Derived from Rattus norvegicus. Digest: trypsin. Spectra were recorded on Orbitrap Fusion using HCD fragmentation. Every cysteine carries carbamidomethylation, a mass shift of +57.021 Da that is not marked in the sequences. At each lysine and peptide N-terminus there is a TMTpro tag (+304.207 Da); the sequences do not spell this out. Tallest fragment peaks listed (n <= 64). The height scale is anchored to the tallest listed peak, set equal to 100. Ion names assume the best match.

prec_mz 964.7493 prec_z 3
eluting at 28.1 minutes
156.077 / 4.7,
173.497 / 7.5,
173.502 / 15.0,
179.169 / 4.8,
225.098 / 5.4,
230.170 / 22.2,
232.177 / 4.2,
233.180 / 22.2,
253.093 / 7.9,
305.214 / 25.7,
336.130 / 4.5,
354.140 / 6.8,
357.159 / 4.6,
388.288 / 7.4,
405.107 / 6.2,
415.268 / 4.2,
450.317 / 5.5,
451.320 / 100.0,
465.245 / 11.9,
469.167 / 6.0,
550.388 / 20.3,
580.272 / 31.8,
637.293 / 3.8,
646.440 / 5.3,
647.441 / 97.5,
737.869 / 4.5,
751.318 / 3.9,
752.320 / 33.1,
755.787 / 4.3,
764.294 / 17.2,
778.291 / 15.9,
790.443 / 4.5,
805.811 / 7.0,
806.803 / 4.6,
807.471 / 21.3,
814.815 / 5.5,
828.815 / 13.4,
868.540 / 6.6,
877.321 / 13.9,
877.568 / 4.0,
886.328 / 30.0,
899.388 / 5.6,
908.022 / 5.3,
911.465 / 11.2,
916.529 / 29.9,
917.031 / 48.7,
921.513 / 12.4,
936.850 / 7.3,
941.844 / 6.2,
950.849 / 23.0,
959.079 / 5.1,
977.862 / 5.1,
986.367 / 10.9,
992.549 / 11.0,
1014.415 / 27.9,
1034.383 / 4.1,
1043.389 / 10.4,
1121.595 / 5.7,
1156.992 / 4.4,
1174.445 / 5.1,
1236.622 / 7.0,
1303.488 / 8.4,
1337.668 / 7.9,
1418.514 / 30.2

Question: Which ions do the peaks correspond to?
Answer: y1 451.320, y2 550.388, y3 647.441, y4 807.471, y5 921.513, y6 992.549, y7 1121.595, y8 1236.622, y9 1337.668, y10 2+ 737.869, y17 2+ 1156.992, b1 465.245, b2 580.272, b3 637.293, b4 752.320, b5 899.388, b6 1014.415, b7 1174.445, b8 1303.488, b9 1418.514, b10 2+ 778.291, b11 2+ 828.815, b12 2+ 886.328, b13 2+ 950.849, b14 2+ 986.367, b15 2+ 1043.389, y4-NH3 790.443, b12-H2O 2+ 877.321, b13-H2O 2+ 941.844, b15-H2O 2+ 1034.383, p-NH3 3+ 959.079, int. DH-CO 225.098, int. DH 253.093, int. DHT-H2O 336.130, int. DHT 354.140, int. CPV 357.159, int. DCE 405.107, int. DHTD 469.167, tag ion 305.214

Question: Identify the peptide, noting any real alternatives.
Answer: CDGDFDCEDHTDEANCPVK (confidence 0.99)